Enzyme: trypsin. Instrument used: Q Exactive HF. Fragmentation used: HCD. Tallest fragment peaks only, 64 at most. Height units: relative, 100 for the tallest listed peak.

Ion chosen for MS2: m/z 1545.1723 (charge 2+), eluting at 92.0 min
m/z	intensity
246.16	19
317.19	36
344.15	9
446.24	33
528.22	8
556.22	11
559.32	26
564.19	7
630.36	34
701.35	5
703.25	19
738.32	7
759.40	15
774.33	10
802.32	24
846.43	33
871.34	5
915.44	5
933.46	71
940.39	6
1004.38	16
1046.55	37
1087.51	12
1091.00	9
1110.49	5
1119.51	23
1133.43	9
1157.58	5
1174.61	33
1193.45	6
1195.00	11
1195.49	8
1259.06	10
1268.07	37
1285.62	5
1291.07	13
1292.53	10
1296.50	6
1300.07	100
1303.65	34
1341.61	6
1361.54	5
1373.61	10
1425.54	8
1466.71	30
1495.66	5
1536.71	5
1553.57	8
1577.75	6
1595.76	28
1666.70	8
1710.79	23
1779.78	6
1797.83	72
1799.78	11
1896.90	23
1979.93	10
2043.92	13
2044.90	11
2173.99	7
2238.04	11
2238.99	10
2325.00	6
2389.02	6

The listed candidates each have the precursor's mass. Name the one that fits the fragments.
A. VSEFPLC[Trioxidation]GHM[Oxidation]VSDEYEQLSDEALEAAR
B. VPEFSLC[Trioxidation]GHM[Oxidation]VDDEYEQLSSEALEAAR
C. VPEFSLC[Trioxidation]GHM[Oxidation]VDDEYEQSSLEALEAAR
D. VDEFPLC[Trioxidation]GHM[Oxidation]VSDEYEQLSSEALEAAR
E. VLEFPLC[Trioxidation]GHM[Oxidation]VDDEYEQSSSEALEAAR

Best fit: D
Matched ions (b and y): 7 for A, 15 for B, 13 for C, 27 for D and 10 for E.

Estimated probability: 90%
Ions assigned: y2 at 246.16, y3 at 317.19, y4 at 446.24, y5 at 559.32, y6 at 630.36, y7 at 759.40, y8 at 846.43, y9 at 933.46, y10 at 1046.55, y11 at 1174.61, y12 at 1303.65, y13 at 1466.71, y14 at 1595.76, y15 at 1710.79, y16 at 1797.83, y17 at 1896.90, y18 at 2043.92, y19²⁺ at 1091.00, y20²⁺ at 1119.51, y21 at 2389.02, y21²⁺ at 1195.00, y23²⁺ at 1300.07, y24²⁺ at 1373.61, b3 at 344.15, b6 at 701.35, b10 at 1193.45, b11 at 1292.53, y9-H2O at 915.44, y11-NH3 at 1157.58, y12-H2O at 1285.62, y14-H2O at 1577.75, y18-CH4SO at 1979.93, y20-CH4SO at 2173.99, y20-CH4SO²⁺ at 1087.51, y20-H2O²⁺ at 1110.49, y21-CH4SO at 2325.00, y23-CH4SO²⁺ at 1268.07, y23-H2O²⁺ at 1291.07, y24-CH4SO²⁺ at 1341.61, b12-H2O at 1361.54, PLC[Trioxidation]GH internal at 556.22, PLC[Trioxidation]GHM[Oxidation] internal at 703.25